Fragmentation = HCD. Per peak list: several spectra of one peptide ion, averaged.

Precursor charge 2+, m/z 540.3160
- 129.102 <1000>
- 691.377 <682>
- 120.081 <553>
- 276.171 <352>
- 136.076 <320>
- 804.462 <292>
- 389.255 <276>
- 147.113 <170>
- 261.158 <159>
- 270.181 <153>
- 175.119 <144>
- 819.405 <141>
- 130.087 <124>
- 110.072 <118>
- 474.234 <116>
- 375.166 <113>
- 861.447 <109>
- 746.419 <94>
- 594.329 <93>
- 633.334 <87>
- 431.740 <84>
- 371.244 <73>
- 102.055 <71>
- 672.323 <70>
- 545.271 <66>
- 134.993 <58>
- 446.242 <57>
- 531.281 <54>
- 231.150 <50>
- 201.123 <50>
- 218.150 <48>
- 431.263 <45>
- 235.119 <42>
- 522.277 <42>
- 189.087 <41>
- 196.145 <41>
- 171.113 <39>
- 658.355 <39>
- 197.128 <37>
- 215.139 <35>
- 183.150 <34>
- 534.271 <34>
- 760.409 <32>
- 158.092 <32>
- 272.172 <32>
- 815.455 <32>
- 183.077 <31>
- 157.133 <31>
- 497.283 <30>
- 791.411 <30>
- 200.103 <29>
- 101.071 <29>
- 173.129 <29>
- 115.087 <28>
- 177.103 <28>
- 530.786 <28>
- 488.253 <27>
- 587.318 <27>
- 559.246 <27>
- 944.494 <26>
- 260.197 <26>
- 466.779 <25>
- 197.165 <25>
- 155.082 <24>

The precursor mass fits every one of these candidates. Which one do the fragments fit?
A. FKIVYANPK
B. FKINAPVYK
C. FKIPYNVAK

Candidate C: FKIPYNVAK.

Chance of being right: 99%
Peak assignments: 147.113 [y1], 218.150 [y2], 431.263 [y4], 594.329 [y5], 691.377 [y6], 804.462 [y7], 466.779 [y8^2+], 276.171 [b2], 389.255 [b3], 431.740 [b7^2+], 129.102 [y1-H2O], 130.087 [y1-NH3], 201.123 [y2-NH3], 371.244 [b3-H2O], 171.113 [internal VA], 375.166 [internal PYN], 474.234 [internal PYNV], 488.253 [internal IPYN], 545.271 [internal PYNVA], 120.081 [imm F], 136.076 [imm Y]